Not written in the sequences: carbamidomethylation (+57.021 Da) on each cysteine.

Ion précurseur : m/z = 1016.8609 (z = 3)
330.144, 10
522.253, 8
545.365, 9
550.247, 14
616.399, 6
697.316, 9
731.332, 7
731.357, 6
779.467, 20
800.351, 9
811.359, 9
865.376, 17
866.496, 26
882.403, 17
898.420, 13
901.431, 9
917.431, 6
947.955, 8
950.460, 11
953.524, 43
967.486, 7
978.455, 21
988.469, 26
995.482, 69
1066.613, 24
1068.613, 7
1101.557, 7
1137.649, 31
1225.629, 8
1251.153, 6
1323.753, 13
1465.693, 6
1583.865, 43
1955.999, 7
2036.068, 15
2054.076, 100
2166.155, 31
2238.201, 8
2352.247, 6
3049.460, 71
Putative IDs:
1) ASDYLFNALPAQSSPYSVAISSYALALTK [50%]
2) ASDYIFNALPAQSSPYSVAISSYALALTK [50%]
I/L variants: identical fragment masses.
Labelled peaks (first sequence):
ion	m/z
a5	522.253
y5	545.365
b5	550.247
y6	616.399
b6	697.316
y7	779.467
b7	811.359
b8-NH3	865.376
y8	866.496
b8	882.403
y9	953.524
a9	967.486
b9-NH3	978.455
b9	995.482
y10	1066.613
y11	1137.649
y13	1323.753
b14	1465.693
y15	1583.865
y20-H2O	2036.068
y20	2054.076
y22	2238.201
y23	2352.247

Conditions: Digest: trypsin. Measured on timsTOF Pro.